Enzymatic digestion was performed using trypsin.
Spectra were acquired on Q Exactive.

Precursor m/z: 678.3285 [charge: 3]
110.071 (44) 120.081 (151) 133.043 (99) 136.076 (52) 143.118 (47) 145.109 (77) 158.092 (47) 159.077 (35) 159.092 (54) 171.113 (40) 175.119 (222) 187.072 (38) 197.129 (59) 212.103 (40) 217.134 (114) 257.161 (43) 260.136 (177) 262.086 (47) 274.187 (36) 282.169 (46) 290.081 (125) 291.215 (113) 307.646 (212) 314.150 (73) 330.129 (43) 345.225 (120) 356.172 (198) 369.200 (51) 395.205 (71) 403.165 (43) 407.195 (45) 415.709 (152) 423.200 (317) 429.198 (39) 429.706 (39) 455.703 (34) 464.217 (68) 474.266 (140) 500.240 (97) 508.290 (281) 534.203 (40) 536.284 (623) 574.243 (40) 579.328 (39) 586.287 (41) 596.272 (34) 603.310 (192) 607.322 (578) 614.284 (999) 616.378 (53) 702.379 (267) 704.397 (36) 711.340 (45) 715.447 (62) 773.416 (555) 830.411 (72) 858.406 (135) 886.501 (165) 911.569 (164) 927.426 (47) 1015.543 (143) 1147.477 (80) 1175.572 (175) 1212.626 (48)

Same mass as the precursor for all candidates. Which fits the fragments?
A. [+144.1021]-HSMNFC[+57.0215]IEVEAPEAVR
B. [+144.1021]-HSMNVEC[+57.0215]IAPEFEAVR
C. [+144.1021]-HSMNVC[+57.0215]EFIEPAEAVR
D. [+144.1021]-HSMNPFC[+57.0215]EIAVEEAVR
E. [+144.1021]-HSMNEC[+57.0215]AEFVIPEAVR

D

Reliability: 99%
Fragment ions:
- b4, 614.284
- y7, 773.416
- y6, 702.379
- y1, 175.119
- b4^2, 307.646
- b5^2, 356.172
- y5, 603.310
- y10, 1175.572
- y8, 886.501
- imm F, 120.081
- y9, 1015.543
- y4, 474.266
- b6, 858.406
- internal C[+57.0215]E, 290.081
- y3, 345.225
- imm C(cam), 133.043
- b3, 500.240
- b8, 1147.477
- tag ion, 145.109
- a6, 830.411
- b2, 369.200
- y1-17, 158.092
- internal AV-28, 143.118
- internal C[+57.0215]E-28, 262.086
- b1, 282.169
- b5, 711.340
- imm H, 110.071
- internal EEA, 330.129
- y2-17, 257.161
- internal C[+57.0215]EI, 403.165
- y5-17, 586.287
- internal AV, 171.113
- b8^2, 574.243
- internal PFC[+57.0215]E, 534.203
- internal NP, 212.103
- internal AVEE, 429.198
- b6^2, 429.706
- y2, 274.187
- b4-18, 596.272